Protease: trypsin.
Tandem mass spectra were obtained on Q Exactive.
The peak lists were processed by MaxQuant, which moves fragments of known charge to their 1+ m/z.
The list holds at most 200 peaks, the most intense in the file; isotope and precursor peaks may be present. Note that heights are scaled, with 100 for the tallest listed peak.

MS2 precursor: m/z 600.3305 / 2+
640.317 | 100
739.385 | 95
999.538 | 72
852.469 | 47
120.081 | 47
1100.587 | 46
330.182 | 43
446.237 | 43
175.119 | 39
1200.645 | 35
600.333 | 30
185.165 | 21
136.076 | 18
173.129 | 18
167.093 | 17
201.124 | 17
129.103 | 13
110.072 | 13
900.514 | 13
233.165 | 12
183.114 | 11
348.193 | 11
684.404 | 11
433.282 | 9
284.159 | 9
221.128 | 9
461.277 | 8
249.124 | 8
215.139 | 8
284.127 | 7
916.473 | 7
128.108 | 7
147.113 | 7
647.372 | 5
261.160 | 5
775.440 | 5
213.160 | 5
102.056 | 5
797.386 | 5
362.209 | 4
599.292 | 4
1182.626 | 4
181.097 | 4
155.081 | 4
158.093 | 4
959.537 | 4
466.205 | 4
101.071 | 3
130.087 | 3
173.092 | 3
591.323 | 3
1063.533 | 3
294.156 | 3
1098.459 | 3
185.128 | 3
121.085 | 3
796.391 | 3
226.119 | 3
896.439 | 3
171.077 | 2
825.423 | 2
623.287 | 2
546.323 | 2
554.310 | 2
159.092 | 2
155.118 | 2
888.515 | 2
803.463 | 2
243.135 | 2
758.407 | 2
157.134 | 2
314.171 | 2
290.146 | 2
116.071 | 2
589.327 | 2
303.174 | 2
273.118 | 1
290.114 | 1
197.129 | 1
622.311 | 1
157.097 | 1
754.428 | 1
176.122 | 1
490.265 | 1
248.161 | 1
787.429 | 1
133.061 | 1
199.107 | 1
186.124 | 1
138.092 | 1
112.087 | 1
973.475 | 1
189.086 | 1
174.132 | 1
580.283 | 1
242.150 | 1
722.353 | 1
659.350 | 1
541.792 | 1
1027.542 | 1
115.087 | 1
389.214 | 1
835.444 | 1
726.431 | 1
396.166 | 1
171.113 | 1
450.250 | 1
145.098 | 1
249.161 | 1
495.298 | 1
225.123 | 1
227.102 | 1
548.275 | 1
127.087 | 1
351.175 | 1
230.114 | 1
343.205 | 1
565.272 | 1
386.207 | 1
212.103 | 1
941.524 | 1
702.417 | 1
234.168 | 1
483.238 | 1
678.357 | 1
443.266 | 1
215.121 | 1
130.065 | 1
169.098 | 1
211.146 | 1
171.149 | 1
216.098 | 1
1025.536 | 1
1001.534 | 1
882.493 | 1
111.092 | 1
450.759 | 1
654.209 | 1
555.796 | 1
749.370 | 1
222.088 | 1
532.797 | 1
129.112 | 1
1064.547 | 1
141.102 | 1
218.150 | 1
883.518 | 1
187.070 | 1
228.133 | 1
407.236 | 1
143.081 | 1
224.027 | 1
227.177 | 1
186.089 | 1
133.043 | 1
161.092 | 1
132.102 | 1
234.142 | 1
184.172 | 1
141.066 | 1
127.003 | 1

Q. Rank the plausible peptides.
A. VTFIVH(+57.02)GVDR, probable

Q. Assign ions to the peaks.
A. y(1) 175.119 | y(2) 290.146 | y(3) 389.214 | y(4) 446.237 | y(5) 640.317 | y(6) 739.385 | y(7) 852.469 | y(8) 999.538 | y(9) 1100.587 | b(2) 201.124 | b(3) 348.193 | b(4) 461.277 | b(6) 754.428 | b(9) 1025.536 | y(1)-17 158.093 | y(2)-17 273.118 | y(5)-18 622.311 | y(5)-17 623.287 | y(6)-17 722.353 | y(7)-17 835.444 | y(9)-18^2+ 541.792 | b(2)-18 183.114 | b(3)-18 330.182 | b(4)-18 443.266 | a(2) 173.129 | a(4) 433.282 | a(6) 726.431 | precursor-18^2+ 591.323 | precursor^2+ 600.333 | int(GV-28) 129.103 | int(GV) 157.097 | int(IV-28) 185.165 | int(IV) 213.160 | int(TF-28) 221.128 | int(FI-28) 233.165 | int(TF) 249.124 | int(FI) 261.160 | int(VH(+57.02)) 294.156 | int(TFI) 362.209 | int(VH(+57.02)GV) 450.250 | int(H(+57.02)GVD) 466.205 | int(FIVH(+57.02)) 554.310 | immonium H 110.072 | immonium R-17 112.087 | immonium F 120.081 | immonium F iso1 121.085 | a(2) iso1 174.132 | y(1) iso1 176.122 | int(FI-28) iso1 234.168

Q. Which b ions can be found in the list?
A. b2, b3, b4, b6 and b9.

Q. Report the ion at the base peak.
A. Ion: y(5). m/z: 640.317. Corresponds to the last 5 residues (HGVDR), charge 1+.

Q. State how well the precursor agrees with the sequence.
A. The theoretical m/z is 600.3302, which gives an error of +0.5 ppm.